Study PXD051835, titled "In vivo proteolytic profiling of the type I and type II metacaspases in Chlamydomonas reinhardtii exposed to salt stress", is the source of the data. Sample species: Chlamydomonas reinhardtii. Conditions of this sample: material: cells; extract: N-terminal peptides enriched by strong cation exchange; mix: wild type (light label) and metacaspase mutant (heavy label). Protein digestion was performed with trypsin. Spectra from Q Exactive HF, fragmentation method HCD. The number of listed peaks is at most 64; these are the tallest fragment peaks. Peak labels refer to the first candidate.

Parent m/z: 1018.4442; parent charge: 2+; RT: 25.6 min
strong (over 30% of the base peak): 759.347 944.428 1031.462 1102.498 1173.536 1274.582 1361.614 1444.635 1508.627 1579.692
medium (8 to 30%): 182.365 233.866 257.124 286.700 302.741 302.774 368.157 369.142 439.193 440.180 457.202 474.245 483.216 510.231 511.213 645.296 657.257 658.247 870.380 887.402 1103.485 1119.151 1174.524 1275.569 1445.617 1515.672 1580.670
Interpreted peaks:
* 474.245 = y_5
* 759.347 = y_10
* 887.402 = y_12
* 944.428 = y_13
* 1031.462 = y_14
* 1102.498 = y_15
* 1173.536 = y_16
* 1274.582 = y_17
* 1361.614 = y_18
* 1579.692 = y_20
* 457.202 = b_5
* 870.380 = y_12-NH3
* 368.157 = b_4-H2O
* 369.142 = b_4-NH3
* 439.193 = b_5-H2O
* 440.180 = b_5-NH3
* 510.231 = b_6-H2O
* 511.213 = b_6-NH3
* 658.247 = b_7-NH3
* 257.124 = int(AAN)
Peptide call: EAANAAM[Oxidation]STAASGGAGGGGGGGANR
Assignment confidence: almost certain, 99%
PTMs: oxidation on M7
Formula: C76H126N30O34S
Monoisotopic mass: 2034.8773 Da
Mass error: -1.7 ppm
Explained intensity: 71%